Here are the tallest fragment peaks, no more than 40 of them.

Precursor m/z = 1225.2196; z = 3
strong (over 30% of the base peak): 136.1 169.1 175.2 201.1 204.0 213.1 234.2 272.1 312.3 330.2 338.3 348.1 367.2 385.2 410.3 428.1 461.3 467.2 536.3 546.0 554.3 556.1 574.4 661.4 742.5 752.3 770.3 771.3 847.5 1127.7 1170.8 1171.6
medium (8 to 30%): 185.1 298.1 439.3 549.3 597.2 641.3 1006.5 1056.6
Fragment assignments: none made
First choice: no peptide assigned

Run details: The sample is from Mus musculus. Spectrometer: Orbitrap Fusion Lumos. Fragment tolerance: 0.5 m/z.